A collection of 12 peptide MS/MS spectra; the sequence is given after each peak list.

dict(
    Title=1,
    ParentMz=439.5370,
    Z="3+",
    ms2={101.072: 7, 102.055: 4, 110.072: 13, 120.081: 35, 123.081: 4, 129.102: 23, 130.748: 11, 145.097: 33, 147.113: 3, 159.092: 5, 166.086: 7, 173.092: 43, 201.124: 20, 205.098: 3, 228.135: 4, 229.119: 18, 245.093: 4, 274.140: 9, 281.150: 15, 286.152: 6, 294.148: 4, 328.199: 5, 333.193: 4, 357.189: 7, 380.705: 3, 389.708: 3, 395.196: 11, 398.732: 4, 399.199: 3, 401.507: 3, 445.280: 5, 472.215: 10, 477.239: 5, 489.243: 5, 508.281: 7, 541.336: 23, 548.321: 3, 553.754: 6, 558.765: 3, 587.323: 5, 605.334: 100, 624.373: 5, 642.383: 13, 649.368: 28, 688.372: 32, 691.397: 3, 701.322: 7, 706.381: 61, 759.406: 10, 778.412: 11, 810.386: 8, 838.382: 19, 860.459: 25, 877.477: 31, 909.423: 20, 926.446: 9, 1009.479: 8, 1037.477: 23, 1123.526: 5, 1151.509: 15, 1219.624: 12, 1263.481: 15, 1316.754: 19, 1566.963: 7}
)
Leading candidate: READQTHAQNF (very strong)
Elemental formula: C54H81N19O20
Error: -1.0 ppm
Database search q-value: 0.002
Annotation: 101.072 = imm(Q); 102.055 = imm(E); 110.072 = imm(H); 120.081 = imm(F); 166.086 = y1; 286.152 = b2; 357.189 = b3; 472.215 = b4; 701.322 = b6; 810.386 = a7; 838.382 = b7; 909.423 = b8; 1009.479 = a9; 1037.477 = b9; 1123.526 = a10; 1151.509 = b10

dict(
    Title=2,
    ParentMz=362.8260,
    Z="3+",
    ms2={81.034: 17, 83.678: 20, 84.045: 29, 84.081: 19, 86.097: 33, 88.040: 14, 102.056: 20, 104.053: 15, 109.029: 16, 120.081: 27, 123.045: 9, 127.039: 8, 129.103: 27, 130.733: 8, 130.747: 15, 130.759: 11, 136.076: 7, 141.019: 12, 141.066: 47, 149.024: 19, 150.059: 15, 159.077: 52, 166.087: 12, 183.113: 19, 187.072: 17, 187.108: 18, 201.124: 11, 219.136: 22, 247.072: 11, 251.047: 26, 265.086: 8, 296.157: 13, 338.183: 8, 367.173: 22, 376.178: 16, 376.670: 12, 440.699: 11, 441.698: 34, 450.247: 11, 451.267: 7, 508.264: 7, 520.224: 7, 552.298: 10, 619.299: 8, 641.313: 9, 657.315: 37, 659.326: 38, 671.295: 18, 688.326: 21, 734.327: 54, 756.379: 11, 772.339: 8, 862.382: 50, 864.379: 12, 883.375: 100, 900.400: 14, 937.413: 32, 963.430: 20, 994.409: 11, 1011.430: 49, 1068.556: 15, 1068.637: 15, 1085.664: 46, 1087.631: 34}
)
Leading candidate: GEQDHRVDM (very strong)
Elemental formula: C42H67N15O17S
Error: +0.2 ppm
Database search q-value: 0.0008
Annotation: 84.045 = imm(E-H2O); 88.040 = imm(D); 102.056 = imm(E); 104.053 = imm(M); 150.059 = y1; 159.077 = a2; 187.072 = b2; 247.072 = y2-H2O; 265.086 = y2; 441.698 = y7-H2O^2; 508.264 = int DHRV; 657.315 = y5; 772.339 = y6; 883.375 = y7-NH3; 900.400 = y7; 937.413 = b8; 1011.430 = y8-H2O

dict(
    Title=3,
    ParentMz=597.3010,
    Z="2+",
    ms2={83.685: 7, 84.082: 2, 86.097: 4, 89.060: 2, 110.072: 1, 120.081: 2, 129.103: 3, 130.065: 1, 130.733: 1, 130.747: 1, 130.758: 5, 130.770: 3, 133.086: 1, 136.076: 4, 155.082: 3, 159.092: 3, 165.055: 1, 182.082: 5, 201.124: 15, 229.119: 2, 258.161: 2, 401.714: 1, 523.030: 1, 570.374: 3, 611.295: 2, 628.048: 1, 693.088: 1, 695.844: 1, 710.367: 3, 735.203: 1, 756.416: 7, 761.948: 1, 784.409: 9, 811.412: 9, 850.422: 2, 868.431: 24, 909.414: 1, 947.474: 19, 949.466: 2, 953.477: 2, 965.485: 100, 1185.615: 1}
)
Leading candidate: DIPGTVRSWY (very strong)
Elemental formula: C55H80N14O16
Error: -0.2 ppm
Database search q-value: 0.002
Annotation: 86.097 = imm(L/I); 136.076 = imm(Y); 155.082 = int PG; 159.092 = imm(W); 182.082 = y1; 201.124 = a2; 229.119 = b2; 611.295 = y4; 710.367 = y5; 811.412 = y6; 850.422 = y7-H2O; 868.431 = y7; 947.474 = y8-H2O; 965.485 = y8

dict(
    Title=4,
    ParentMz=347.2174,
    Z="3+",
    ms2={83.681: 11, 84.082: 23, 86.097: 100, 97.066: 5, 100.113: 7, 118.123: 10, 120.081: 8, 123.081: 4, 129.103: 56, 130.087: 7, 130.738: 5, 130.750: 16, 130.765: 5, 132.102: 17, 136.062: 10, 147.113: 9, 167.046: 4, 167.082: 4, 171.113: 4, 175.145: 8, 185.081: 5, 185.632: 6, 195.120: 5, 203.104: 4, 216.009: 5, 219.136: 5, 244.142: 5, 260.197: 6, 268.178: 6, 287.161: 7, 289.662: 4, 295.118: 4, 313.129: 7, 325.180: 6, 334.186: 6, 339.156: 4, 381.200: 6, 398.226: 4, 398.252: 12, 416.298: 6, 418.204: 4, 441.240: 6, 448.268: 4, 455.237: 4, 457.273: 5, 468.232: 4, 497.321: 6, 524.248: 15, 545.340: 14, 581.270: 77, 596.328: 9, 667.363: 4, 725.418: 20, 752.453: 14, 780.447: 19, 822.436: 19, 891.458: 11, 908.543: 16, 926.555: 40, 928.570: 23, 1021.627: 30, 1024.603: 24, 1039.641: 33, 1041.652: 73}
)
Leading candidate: SRHSKALKL (very strong)
Elemental formula: C45H82N16O12
Error: +0.5 ppm
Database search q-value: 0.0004
Annotation: 84.082 = imm(K-NH3); 86.097 = imm(L/I); 132.102 = y1; 244.142 = b2; 260.197 = y2; 289.662 = b5-H2O^2; 325.180 = b6-H2O^2; 334.186 = b6^2; 381.200 = b3; 468.232 = b4; 596.328 = b5; 667.363 = b6; 752.453 = a7; 780.447 = b7; 908.543 = b8; 1039.641 = precursor

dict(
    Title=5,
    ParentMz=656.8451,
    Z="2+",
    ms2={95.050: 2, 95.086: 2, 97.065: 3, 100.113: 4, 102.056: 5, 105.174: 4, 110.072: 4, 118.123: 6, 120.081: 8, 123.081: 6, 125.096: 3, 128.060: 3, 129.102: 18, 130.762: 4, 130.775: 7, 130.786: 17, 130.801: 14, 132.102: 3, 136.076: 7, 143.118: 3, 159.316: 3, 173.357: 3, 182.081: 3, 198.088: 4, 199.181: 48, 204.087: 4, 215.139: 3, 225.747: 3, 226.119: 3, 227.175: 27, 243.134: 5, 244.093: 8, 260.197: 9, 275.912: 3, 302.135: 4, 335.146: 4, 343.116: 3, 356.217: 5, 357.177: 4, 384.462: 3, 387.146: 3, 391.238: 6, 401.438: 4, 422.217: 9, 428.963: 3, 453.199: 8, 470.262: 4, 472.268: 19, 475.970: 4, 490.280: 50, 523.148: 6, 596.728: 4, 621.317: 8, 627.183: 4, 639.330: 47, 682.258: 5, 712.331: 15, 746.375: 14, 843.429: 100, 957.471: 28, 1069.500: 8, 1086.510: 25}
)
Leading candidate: ILENPPEEMKL (very strong)
Elemental formula: C58H97N13O19S
Error: +0.9 ppm
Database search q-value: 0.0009
Annotation: 102.056 = imm(E); 132.102 = y1; 199.181 = a2; 215.139 = int LE-CO; 227.175 = b2; 243.134 = int LE; 244.093 = int EN; 260.197 = y2; 356.217 = b3; 357.177 = int LEN; 391.238 = y3; 422.217 = y7^2; 453.199 = int PPEE; 470.262 = b4; 712.331 = int PPEEMK; 746.375 = y6; 843.429 = y7; 957.471 = y8; 1086.510 = y9

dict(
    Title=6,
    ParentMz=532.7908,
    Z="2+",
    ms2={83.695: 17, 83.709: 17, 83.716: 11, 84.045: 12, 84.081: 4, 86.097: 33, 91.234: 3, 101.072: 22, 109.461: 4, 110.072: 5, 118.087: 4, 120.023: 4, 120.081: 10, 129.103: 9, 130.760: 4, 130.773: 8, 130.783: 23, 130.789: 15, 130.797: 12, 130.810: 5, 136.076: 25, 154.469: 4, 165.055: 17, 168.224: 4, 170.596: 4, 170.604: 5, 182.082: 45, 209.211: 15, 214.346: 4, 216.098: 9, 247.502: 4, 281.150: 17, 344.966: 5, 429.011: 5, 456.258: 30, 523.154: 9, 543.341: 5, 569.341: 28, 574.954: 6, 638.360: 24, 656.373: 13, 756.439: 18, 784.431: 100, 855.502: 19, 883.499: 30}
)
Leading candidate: RIADISQVY (very strong)
Elemental formula: C47H77N13O15
Error: +0.8 ppm
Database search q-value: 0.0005
Annotation: 84.045 = imm(Q-NH3); 86.097 = imm(L/I); 101.072 = imm(Q); 136.076 = imm(Y); 182.082 = y1; 216.098 = int SQ; 281.150 = y2; 456.258 = b4; 569.341 = b5; 638.360 = b6-H2O; 656.373 = b6; 756.439 = a7; 784.431 = b7; 855.502 = a8; 883.499 = b8

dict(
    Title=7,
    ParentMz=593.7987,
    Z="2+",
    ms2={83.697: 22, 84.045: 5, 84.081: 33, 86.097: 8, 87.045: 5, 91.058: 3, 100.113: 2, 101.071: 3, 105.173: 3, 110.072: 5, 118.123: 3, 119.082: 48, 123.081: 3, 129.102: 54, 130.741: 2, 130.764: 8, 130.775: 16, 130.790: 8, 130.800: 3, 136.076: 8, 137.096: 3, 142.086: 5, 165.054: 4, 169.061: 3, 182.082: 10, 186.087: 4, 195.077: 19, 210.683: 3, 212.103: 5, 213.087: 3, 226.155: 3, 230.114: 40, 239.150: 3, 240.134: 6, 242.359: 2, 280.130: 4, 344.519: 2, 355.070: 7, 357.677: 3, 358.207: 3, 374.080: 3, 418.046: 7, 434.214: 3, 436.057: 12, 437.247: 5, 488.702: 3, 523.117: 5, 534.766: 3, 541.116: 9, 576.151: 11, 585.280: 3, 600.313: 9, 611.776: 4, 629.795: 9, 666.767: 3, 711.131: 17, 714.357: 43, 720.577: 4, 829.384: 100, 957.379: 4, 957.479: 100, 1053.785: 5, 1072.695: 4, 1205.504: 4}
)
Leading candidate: TQKDNYRVY (very strong)
Elemental formula: C52H79N15O17
Error: +4.2 ppm
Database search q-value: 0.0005
Annotation: 84.045 = imm(Q-NH3); 84.081 = imm(K-NH3); 101.071 = imm(Q); 136.076 = imm(Y); 182.082 = y1; 212.103 = b2-H2O; 213.087 = b2-NH3; 230.114 = b2; 357.677 = y5^2; 358.207 = b3; 434.214 = int NYR; 437.247 = y3; 534.766 = y8-NH3^2; 585.280 = precursor-NH3^2; 600.313 = y4; 714.357 = y5; 829.384 = y6; 957.479 = y7

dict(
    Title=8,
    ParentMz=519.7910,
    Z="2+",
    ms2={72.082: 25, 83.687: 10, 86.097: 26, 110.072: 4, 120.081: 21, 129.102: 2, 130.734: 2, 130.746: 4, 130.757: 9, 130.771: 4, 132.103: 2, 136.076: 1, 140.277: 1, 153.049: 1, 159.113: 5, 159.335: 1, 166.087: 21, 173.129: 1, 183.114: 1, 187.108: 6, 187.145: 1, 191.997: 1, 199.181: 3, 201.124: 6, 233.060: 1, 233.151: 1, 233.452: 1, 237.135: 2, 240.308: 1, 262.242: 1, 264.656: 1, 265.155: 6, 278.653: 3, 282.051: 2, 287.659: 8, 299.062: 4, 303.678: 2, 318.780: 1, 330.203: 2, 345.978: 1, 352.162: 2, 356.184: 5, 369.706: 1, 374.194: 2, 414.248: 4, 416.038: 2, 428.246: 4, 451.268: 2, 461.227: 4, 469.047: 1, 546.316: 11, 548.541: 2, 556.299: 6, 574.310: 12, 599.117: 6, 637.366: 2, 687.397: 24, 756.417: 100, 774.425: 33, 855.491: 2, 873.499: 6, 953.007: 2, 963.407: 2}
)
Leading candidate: HVHSLLSVF (very strong)
Elemental formula: C49H75N13O12
Error: +1.6 ppm
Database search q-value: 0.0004
Annotation: 72.082 = imm(V); 86.097 = imm(L/I); 110.072 = imm(H); 120.081 = imm(F); 159.113 = int SV-CO; 166.087 = y1; 173.129 = int SL-CO; 183.114 = int SL-H2O; 187.108 = int SV; 201.124 = int SL; 237.135 = b2; 265.155 = y2; 278.653 = b5-H2O^2; 287.659 = b5^2; 356.184 = b3-H2O; 374.194 = b3; 428.246 = b8-H2O^2; 451.268 = int HSLL; 461.227 = b4; 546.316 = a5; 556.299 = b5-H2O; 574.310 = b5; 687.397 = b6; 756.417 = b7-H2O; 774.425 = b7; 855.491 = b8-H2O; 873.499 = b8

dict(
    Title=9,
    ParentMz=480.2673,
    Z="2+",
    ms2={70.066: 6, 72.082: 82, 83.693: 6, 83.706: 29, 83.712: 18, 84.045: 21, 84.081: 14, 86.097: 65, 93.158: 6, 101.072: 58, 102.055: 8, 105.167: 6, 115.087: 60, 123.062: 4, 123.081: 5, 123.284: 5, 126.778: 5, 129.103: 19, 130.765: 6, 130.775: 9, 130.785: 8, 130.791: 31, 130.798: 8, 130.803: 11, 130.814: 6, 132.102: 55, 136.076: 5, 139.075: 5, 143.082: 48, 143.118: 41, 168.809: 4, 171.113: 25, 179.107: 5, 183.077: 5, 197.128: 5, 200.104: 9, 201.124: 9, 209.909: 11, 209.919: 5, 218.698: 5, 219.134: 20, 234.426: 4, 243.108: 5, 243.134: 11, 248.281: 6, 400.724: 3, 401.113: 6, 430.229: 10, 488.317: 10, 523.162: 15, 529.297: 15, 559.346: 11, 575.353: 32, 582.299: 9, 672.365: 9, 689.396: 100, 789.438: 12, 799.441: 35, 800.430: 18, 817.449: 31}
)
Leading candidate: AAQNSRLSL (very strong)
Elemental formula: C39H70N14O14
Error: +0.5 ppm
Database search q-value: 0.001
Annotation: 84.045 = imm(Q-NH3); 86.097 = imm(L/I); 101.072 = imm(Q); 115.087 = a2; 132.102 = y1; 143.082 = b2; 200.104 = int AQ; 201.124 = y2-H2O; 219.134 = y2; 243.108 = int QN; 400.724 = y7-NH3^2; 488.317 = y4; 575.353 = y5; 672.365 = y6-NH3; 689.396 = y6; 799.441 = y7-H2O; 800.430 = y7-NH3; 817.449 = y7

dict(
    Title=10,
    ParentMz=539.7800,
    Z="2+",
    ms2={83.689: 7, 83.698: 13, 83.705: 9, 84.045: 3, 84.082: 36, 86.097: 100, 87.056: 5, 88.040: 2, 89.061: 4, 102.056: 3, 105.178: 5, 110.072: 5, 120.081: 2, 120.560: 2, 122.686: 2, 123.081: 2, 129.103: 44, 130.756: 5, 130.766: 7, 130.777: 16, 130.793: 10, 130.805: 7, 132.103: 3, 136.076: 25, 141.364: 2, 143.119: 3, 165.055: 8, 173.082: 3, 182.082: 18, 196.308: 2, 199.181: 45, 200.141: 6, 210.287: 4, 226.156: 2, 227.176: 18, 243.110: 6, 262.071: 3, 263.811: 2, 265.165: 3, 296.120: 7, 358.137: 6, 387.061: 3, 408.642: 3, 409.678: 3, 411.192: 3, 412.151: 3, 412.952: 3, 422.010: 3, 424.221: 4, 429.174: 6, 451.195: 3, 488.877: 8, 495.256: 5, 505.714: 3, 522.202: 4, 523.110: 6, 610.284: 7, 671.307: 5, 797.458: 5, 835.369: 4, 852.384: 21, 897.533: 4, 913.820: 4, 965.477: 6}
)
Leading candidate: ILNQDAKNY (very strong)
Elemental formula: C47H75N13O16
Error: -0.0 ppm
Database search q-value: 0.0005
Annotation: 84.045 = imm(Q-NH3); 84.082 = imm(K-NH3); 86.097 = imm(L/I); 87.056 = imm(N); 88.040 = imm(D); 136.076 = imm(Y); 182.082 = y1; 199.181 = a2; 200.141 = int AK; 227.176 = b2; 243.110 = int NQ; 296.120 = y2; 358.137 = int NQD; 424.221 = y3; 429.174 = int NQDA; 495.256 = y4; 610.284 = y5; 835.369 = y7-NH3; 852.384 = y7; 965.477 = y8

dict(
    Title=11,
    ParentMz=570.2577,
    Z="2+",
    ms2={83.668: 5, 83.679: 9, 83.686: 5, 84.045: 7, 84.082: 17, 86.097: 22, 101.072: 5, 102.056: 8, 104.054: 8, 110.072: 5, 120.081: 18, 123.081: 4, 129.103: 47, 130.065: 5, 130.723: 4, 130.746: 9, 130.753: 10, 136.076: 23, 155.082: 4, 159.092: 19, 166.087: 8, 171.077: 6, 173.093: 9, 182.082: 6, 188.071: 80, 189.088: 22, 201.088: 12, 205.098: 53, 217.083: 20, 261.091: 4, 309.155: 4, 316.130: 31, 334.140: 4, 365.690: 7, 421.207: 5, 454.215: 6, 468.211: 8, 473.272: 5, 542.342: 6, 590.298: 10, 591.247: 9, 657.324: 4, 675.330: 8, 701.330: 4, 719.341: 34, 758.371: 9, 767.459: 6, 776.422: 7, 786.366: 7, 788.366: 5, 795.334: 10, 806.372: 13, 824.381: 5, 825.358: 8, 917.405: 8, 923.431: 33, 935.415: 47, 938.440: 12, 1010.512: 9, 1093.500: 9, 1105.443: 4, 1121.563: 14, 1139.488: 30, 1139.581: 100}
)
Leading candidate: SEKKSDMEW (very strong)
Elemental formula: C48H74N12O18S
Error: +3.8 ppm
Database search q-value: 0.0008
Annotation: 84.045 = imm(E-H2O); 84.082 = imm(K-NH3); 102.056 = imm(E); 104.054 = imm(M); 159.092 = imm(W); 189.088 = a2; 205.098 = y1; 217.083 = b2; 316.130 = y2-H2O; 334.140 = y2; 468.211 = b8^2; 473.272 = b4; 657.324 = b6-H2O; 675.330 = b6; 788.366 = b7-H2O; 795.334 = y6; 806.372 = b7; 917.405 = b8-H2O; 923.431 = y7; 935.415 = b8

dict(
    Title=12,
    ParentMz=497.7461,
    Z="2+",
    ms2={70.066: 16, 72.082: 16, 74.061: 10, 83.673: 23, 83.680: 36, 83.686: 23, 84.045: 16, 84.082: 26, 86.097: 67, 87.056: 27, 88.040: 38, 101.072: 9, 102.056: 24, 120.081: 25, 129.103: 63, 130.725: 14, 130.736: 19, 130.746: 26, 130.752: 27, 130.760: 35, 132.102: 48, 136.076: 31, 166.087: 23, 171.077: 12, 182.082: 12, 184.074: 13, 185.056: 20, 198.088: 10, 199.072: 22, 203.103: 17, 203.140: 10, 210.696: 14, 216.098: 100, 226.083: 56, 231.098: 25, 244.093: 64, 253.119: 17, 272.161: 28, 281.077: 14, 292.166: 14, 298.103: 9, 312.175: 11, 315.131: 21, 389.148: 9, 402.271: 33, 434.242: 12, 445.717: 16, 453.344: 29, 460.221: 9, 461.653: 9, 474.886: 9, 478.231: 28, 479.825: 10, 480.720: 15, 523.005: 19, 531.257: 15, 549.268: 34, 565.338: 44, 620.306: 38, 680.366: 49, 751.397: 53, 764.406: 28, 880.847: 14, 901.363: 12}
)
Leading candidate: NEADYKAAL (very strong)
Elemental formula: C43H67N11O16
Error: +0.9 ppm
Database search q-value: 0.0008
Annotation: 84.045 = imm(E-H2O); 84.082 = imm(K-NH3); 86.097 = imm(L/I); 87.056 = a1; 88.040 = imm(D); 102.056 = imm(E); 132.102 = y1; 136.076 = imm(Y); 203.140 = y2; 216.098 = a2; 226.083 = b2-H2O; 244.093 = b2; 298.103 = b3-NH3; 315.131 = b3; 402.271 = y4; 434.242 = int YKAA; 478.231 = int ADYK; 565.338 = y5; 680.366 = y6; 751.397 = y7

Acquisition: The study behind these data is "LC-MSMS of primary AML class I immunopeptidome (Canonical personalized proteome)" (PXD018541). Taxonomy: Homo sapiens. The analysis was done without digesting the sample with a protease. Spectrometer: Q Exactive HF.